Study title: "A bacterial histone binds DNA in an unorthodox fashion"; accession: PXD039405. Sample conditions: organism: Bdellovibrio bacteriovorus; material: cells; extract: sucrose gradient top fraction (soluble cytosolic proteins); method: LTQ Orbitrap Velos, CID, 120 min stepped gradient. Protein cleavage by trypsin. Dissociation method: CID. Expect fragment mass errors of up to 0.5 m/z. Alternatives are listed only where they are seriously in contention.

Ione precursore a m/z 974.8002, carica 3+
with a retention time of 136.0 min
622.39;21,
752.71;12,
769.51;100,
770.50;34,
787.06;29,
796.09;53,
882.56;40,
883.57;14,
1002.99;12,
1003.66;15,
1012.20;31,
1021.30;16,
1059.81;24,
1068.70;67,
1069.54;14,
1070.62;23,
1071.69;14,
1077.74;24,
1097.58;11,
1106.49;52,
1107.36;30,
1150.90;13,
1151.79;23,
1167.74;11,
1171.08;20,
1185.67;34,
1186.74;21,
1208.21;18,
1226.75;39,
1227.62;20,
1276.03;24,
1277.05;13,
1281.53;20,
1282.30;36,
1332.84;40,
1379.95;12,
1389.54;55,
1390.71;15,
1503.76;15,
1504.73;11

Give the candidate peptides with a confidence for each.
  DLYALSRYDEYNSFDTSIFNFTLK | 0.99

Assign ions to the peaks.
[(622.39, "y5"), (752.71, "b12++"), (769.51, "y6"), (770.50, "y6 M+1"), (787.06, "b13-H2O++"), (796.09, "b13++"), (882.56, "y7"), (883.57, "y7 M+1"), (1012.20, "b17-H2O++"), (1021.30, "b17++"), (1068.70, "b18-H2O++"), (1070.62, "y9"), (1071.69, "y9 M+1"), (1077.74, "b18++"), (1097.58, "b9"), (1150.90, "b19++"), (1167.74, "y10-H2O"), (1185.67, "y10"), (1186.74, "y10 M+1"), (1208.21, "b20++"), (1226.75, "b10"), (1227.62, "b10 M+1"), (1281.53, "b21++"), (1332.84, "y11"), (1389.54, "b11"), (1390.71, "b11 M+1"), (1503.76, "b12"), (1504.73, "b12 M+1")]

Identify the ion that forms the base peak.
At m/z 769.51: y6, corresponding to the last 6 residues (FNFTLK), charge 1+.

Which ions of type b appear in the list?
b9, b10, b11, b12, b13, b17, b18, b19, b20 and b21.

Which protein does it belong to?
Methylisocitrate lyase (AZI87_00280, A0A161PRF5, Bdellovibrio bacteriovorus), residues 276 to 299 (not unique: other genes encoding it, 2).